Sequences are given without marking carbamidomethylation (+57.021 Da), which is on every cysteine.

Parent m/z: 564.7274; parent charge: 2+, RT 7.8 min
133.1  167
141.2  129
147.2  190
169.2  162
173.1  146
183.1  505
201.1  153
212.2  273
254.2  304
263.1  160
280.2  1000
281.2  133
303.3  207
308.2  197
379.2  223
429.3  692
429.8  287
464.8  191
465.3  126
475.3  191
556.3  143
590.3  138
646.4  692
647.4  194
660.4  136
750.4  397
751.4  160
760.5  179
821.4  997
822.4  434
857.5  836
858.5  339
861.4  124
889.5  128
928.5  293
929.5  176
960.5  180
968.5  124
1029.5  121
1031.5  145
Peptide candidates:
  CFACDGDGVK	0.99
Modifications: only the fixed ones | Formula: C45H69N13O17S2 | Calculated mass: 1127.4376 Da | Error: +2.4 ppm | Intensity explained: 39% | Cleavages seen: 7 of 9 | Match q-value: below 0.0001 | Species: Nitrosopumilus maritimus | Observed mass: 1127.440 Da | Residues the ladder does not order: G6-D7, G8-V9
Labelled peaks: y1 +K = 147.2; y3 +GV = 303.3; y5 +GD = 475.3; y6 +D = 590.3; y7 +C = 750.4; y8 +A = 821.4; y9 +F = 968.5; b2 +CF = 308.2; b3 +A = 379.2; a1 = 133.1; a2 = 280.2; y7 M+1 = 751.4; y8 M+1 = 822.4

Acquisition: The origin of the sample is Nitrosopumilus maritimus SCM1. Recorded for this sample: strain: SCM1; material: whole cells; medium: trace metal clean medium with 1 mM ammonia. The digesting enzyme was trypsin. Instrument used: Orbitrap Fusion. Fragment masses are of low resolution, good to about 0.5 m/z.